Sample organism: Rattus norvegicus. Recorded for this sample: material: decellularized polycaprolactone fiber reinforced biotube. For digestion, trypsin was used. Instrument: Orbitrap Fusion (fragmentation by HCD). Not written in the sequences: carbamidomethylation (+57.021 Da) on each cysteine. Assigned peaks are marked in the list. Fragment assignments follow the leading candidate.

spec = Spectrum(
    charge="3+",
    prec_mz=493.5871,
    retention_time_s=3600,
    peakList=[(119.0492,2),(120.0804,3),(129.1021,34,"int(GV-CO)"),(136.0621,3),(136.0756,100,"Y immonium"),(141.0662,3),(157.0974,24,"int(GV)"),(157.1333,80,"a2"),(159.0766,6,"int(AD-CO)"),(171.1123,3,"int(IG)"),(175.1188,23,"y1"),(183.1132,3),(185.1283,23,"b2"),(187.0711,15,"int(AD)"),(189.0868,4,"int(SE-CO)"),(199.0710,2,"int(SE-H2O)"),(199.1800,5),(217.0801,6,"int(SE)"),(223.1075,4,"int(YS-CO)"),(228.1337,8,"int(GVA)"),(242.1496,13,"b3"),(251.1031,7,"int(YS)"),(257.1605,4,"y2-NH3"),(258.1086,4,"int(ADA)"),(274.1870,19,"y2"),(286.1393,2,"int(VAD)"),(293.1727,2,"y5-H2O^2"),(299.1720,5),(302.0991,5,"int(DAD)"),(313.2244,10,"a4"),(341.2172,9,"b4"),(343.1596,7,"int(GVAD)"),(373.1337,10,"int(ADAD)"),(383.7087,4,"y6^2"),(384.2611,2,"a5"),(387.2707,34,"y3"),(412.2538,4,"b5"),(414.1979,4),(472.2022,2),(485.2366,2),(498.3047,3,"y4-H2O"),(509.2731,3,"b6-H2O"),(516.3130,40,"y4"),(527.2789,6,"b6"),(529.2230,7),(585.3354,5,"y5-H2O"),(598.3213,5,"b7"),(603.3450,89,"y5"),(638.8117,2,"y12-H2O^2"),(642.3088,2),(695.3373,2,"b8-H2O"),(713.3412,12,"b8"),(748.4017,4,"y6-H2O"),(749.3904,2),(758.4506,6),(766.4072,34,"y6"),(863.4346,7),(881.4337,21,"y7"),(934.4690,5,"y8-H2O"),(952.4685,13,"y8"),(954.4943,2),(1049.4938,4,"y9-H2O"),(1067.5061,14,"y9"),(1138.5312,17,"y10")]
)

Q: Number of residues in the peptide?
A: Number of residues: 14.

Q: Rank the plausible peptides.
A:
#1 AIGVADADYSELVR (firm, 99%)